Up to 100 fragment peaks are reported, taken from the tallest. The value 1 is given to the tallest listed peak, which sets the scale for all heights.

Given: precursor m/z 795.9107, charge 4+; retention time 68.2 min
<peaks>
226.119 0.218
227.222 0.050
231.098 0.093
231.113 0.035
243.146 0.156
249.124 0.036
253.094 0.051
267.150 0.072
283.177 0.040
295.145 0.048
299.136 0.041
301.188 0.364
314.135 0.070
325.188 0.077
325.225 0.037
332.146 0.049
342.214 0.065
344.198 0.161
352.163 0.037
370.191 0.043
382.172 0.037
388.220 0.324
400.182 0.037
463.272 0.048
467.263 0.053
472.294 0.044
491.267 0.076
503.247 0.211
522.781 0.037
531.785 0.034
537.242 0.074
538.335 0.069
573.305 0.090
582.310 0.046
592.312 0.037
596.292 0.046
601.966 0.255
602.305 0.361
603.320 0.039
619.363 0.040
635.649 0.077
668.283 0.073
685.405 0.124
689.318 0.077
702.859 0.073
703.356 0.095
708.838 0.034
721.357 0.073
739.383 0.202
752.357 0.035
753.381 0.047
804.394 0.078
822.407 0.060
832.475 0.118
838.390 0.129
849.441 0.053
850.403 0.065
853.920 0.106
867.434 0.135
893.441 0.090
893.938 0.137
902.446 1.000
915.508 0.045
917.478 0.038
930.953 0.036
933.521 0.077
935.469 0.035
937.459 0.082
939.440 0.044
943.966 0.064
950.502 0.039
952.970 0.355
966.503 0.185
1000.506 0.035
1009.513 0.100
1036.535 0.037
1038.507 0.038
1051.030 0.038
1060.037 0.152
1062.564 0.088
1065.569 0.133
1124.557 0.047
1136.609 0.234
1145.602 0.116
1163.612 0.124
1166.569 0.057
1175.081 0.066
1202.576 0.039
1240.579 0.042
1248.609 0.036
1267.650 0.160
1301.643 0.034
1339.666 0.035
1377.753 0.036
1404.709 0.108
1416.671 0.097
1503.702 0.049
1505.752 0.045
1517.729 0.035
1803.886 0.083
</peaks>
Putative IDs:
1. VNKPVFFTETLTPNSTHMAVVQHVDSPGK (confidence 99%)
Chemical formula: C142H222N38O43S | Share of listed intensity explained: 81% | Cleavages seen: 21 of 28 | Neutral mass: 3179.614 Da
Peak assignments: 301.19 y3 +PGK | 388.22 y4 +S | 503.25 y5 +D | 370.19 y7(2+) +HV | 867.43 y8 +Q | 966.50 y9 +V | 1065.57 y10 +V | 1136.61 y11 +A | 1267.65 y12 +M | 1404.71 y13 +H | 702.86 y13(2+) | 1505.75 y14 +T | 753.38 y14(2+) | 853.92 y16(2+) +NS | 1803.89 y17 +P | 902.45 y17(2+) | 601.97 y17(3+) | 952.97 y18(2+) +T | 635.65 y18(3+) | 1009.51 y19(2+) +L | 1060.04 y20(2+) +T | 1124.56 y21(2+) +E | 1175.08 y22(2+) +T | 1248.61 y23(2+) +F | 342.21 b3 +VNK | 538.34 b5 +PV | 685.41 b6 +F | 832.48 b7 +F | 933.52 b8 +T | 467.26 b8(2+) | 1062.56 b9 +E | 531.79 b9(2+) | 1163.61 b10 +T | 582.31 b10(2+) | 1377.75 b12 +LT | 283.18 y3-18 | 721.36 y7-18 | 850.40 y8-17 | 893.44 y17-18(2+) | 893.94 y17-17(2+) | 943.97 y18-18(2+) | 1000.51 y19-18(2+) | 1051.03 y20-18(2+) | 1166.57 y22-17(2+) | 325.19 b3-17 | 915.51 b8-18 | 522.78 b9-18(2+) | 1145.60 b10-18 | 573.31 b10-18(2+) | 231.10 internal TE | 231.11 internal FT-18 | 243.15 internal NK | 249.12 internal FT | 267.15 internal FF-28 | 295.15 internal FF | 299.14 internal PNS | 314.14 internal TET-18 | 325.23 internal KPV | 332.15 internal TET | 344.20 internal PVF | 352.16 internal HVD | 400.18 internal TPNS | 472.29 internal KPVF | 491.27 internal PVFF | 537.24 internal PNSTH | 592.31 internal PVFFT | 668.28 internal PNSTHM | 602.31 y17(3+) 13C | 703.36 y13(2+) 13C

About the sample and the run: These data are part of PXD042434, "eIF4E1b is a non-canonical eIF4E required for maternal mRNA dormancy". The sample is from Danio rerio. Anti-GFP agarose immunoprecipitation from oocyte or embryo lysates, on-bead tryptic digestion; nanoLC (PepMap C18, 120 min gradient) on Orbitrap Exploris 480 or Orbitrap Eclipse with FAIMS, data-dependent acquisition. Protein digestion was performed with trypsin. Precursors were fragmented using HCD.